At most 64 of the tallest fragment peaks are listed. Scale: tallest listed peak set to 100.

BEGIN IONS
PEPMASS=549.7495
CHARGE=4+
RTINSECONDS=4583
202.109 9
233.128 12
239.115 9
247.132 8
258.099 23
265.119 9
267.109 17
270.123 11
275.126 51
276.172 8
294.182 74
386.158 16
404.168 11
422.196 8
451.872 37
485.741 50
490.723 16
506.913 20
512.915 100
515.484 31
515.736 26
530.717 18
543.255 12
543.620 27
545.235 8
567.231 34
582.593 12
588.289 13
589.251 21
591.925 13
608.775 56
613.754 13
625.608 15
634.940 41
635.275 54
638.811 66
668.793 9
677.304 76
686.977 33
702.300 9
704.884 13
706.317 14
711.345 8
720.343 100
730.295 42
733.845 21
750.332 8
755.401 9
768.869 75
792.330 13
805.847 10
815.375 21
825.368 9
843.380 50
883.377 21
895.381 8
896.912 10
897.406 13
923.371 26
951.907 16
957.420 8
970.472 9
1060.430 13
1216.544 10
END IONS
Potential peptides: {"HHEYYLHMDGRGNYEFK": 0.99}
Elemental formula: C99H134N28O28S
Calculated monoisotopic mass: 2194.9643 Da
Mass error: +2.1 ppm
Matched intensity: 57%
Backbone bonds with an ion: 12 of 16
Source protein: ATP-binding cassette sub-family D member 3 (Abcd3, P55096)
Protein's organism: Mus musculus
Annotated peaks:
m/z 239.115: internal HE-CO
m/z 247.132: a2
m/z 267.109: internal HE
m/z 275.126: b2
m/z 276.172: y2-H2O
m/z 294.182: y2
m/z 386.158: b3-H2O
m/z 404.168: b3
m/z 422.196: b6++
m/z 451.872: y11+++
m/z 485.741: y8++
m/z 490.723: b7++
m/z 515.484: y16++++
m/z 515.736: y16++++ M+1
m/z 543.255: y9++
m/z 567.231: b4
m/z 591.925: b14+++
m/z 608.775: y10++
m/z 613.754: b9++
m/z 634.940: b15+++
m/z 635.275: b15+++ M+1
m/z 668.793: y11-NH3++
m/z 677.304: y11++
m/z 686.977: y16+++
m/z 702.300: a5
m/z 730.295: b5
m/z 733.845: y12++
m/z 805.847: b13++
m/z 815.375: y13++
m/z 825.368: b6-H2O
m/z 843.380: b6
m/z 896.912: y14++
m/z 897.406: y14++ M+1
m/z 951.907: b15++
m/z 970.472: y8
m/z 1216.544: y10

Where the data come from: This one is from Mus musculus. Conditions of this sample: material: primary hepatocytes; genotype: liver-specific Cluh knockout. Proteolysis: trypsin. Which instrument and fragmentation? Q Exactive and HCD.